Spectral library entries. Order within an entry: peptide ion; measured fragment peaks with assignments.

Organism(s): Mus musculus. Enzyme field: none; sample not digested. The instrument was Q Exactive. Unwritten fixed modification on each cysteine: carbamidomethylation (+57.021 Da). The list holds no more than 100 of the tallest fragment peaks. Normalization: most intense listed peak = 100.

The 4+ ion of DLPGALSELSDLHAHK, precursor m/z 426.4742
102.055;6 imm E, 110.071;10 imm H
120.081;4, 123.117;2
126.055;1, 127.087;3 internal-PG-CO
129.102;10 y1-H2O, 130.050;2
130.086;6 y1-NH3, 138.091;2
141.102;5, 147.112;8 y1
154.049;2, 155.081;16 internal-PG
156.102;5, 157.133;2
171.076;2, 172.108;3
173.128;3, 183.112;7
184.096;2, 189.086;8 internal-SE-CO
198.123;2, 199.071;2 internal-SE-H2O
201.123;100 a2, 202.107;1
203.065;1 internal-SD, 209.103;6 internal-HA
215.138;4, 217.081;13 internal-SE
226.117;27 internal-PGA, 229.117;13 b2
242.148;1 internal-GAL, 266.160;5 y2-H2O
284.171;8 y2, 295.139;3
311.206;8, 312.153;2 internal-LSE-H2O
316.149;2 internal-LSD, 328.150;2
330.164;3 internal-LSE, 337.195;2 y3-H2O
339.202;10 internal-LPGA, 341.145;3
355.207;9 y3, 383.191;3 b4
393.248;4, 408.223;7
424.182;3, 436.218;3 b5-H2O
437.214;1 internal-DLHA, 453.208;2 internal-SDLH
454.228;11 b5, 459.243;1 internal-LHAH
474.255;6 y4-H2O, 477.259;1
485.279;2, 524.245;4
537.265;6, 549.311;2
555.275;8 internal-PGALSE, 566.291;1
567.309;2 b6, 574.271;1
587.336;6, 605.350;18 y5
633.307;2, 637.331;2
660.843;1 y12^2, 661.303;3
668.361;2, 679.313;2
702.366;1 y6-H2O, 720.377;15 y6
774.379;2, 789.397;14 y7-H2O
792.393;2, 807.408;53 y7
853.409;1, 870.417;3
902.475;9 y8-H2O, 920.489;40 y8
1013.511;4, 1031.521;13 y9-H2O
1049.534;7 y9, 1082.536;2
1101.538;2, 1118.556;5 y10-H2O
1120.562;2, 1136.573;23 y10
1231.632;2 y11-H2O, 1249.642;2 y11
1301.667;2, 1328.650;3
1346.663;3, 1359.691;5 y13-H2O
1377.708;10 y13, 1438.742;3
1456.745;20 y14-H2O, 1474.771;46 y14
Estimated probability: 0.99

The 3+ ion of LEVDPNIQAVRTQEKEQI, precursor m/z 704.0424
101.070;1 imm Q, 102.055;3 imm E
110.072;3, 120.081;2
129.103;8, 136.076;2
173.129;1, 183.113;1
197.128;2, 201.124;2
212.103;5 internal-PN, 215.103;1 internal-VD
215.139;28 a2, 240.097;1
242.150;2 y2-H2O, 243.134;36 b2
260.160;1 y2, 325.187;2 internal-PNI
326.134;1, 342.203;2 b3
457.232;3 b4, 517.300;2 y4
633.348;1, 646.336;1 y5
653.254;2, 753.387;1
778.920;2 y13^2, 779.433;2
784.397;1, 813.434;1
818.443;1 y14-H2O^2, 819.434;1
876.453;1 y15-NH3^2, 876.941;2
925.474;2 y16-H2O^2, 1000.005;2
1008.545;1, 1031.554;1 y8
1130.602;2 y9, 1137.592;1
1201.655;4 y10, 1202.642;1
1265.683;2, 1312.673;1 y11-NH3
1329.704;8 y11, 1376.716;3
1394.735;6, 1442.806;4 y12
1509.766;4, 1522.795;11
1540.810;4, 1608.841;3
1636.858;6 y14-NH3, 1638.841;2
1653.889;100 y14, 1736.878;4
1768.917;30 y15, 1850.933;1 b16
1867.986;45 y16, 1979.011;2 b17
1997.023;7 y17
Estimated probability: 0.99

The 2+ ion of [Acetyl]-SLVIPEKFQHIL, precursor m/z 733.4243
101.070;6 imm Q, 103.054;4
110.071;37 imm H, 120.081;71 imm F
129.066;2, 129.102;45
136.076;24, 143.118;2
155.081;4, 159.077;2
159.091;9, 169.134;2
183.148;2, 185.091;2
185.164;4 internal-LV-CO, 187.071;2
187.144;3, 191.117;14
193.096;2, 197.128;3
199.107;4 internal-PE-CO, 200.138;2
201.123;3, 203.103;7
207.098;7, 213.159;4 internal-LV
219.112;9, 225.123;27 b2-H2O
226.118;2, 227.102;3 internal-PE
240.133;4, 243.133;40 b2
251.149;2 internal-HI, 259.122;4
261.160;1, 276.135;8 internal-FQ
314.206;19 a3, 342.202;73 b3
355.196;2 internal-PEK, 371.239;2
382.243;4 y3, 411.201;2
426.739;2, 440.738;4
455.285;6 b4, 510.303;2 y4
526.277;2 internal-FQHI, 547.315;2
548.254;2, 562.257;2
562.826;3 y9^2, 630.323;8 internal-PEKFQ
654.363;3, 658.375;2
691.386;3, 714.405;2
726.020;2, 739.387;7
761.423;1, 763.373;2
767.379;21 internal-PEKFQH, 774.434;2
781.418;1, 785.472;2 y6
788.582;2, 828.949;7
829.463;7, 842.440;2
844.445;2, 850.975;2
852.465;2, 863.143;1
870.757;2, 871.443;1
876.441;2, 879.490;15
879.981;13, 880.468;34
899.455;2, 903.463;1
914.493;2, 930.824;2
946.475;2, 961.008;2
961.509;4, 989.520;2
993.532;8, 1011.560;100 y8
1025.034;8, 1025.549;8
1026.577;2, 1084.602;8 b9
1124.648;7 y9, 1125.634;4
1221.648;26 b10, 1313.727;4
1334.740;6 b11, 1465.832;29 prec
1541.878;16, 1978.033;77
Estimated probability: 0.99

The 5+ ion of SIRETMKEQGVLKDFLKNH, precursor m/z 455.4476
102.055;2 imm E, 110.071;6 imm H
115.087;2, 120.081;11 imm F
129.102;22, 136.076;5
143.081;1, 156.077;7 y1
173.128;10 a2, 177.102;3
201.123;2 b2, 202.108;1
207.099;2, 233.165;1
235.117;2, 237.123;1
239.161;3, 242.186;2
253.092;1 y2-NH3, 270.119;4 y2
334.727;2, 357.223;2 b3
381.188;1 y3-NH3, 398.216;3 y3
437.884;1, 443.234;2
504.282;1 internal-LKDF, 511.301;3 y4
519.625;1, 579.334;2
587.312;2 b5, 658.370;7 y5
666.382;1, 667.384;3
699.451;2, 718.355;5 b6
722.356;6, 735.386;2
756.367;1 y6-NH3, 766.453;2
773.392;6 y6, 901.486;8 y7
928.475;2, 956.470;4
1014.575;16 y8, 1142.552;3 b10-H2O
1160.571;6 b10, 1170.663;3 y10
1175.617;4, 1231.647;2 a11
1238.612;1, 1259.646;2 b11
1281.697;3 y11-NH3, 1335.620;4
1615.846;8 b14, 1686.890;3 y14
1734.921;3, 1778.024;4
1875.083;17, 2056.061;6 y17-NH3
2073.084;21 y17, 2079.156;5
2079.178;3, 2169.119;4 y18-NH3
2186.165;10 y18, 2238.165;5
2255.181;4, 2256.184;28
2273.206;100 prec
Estimated probability: 0.99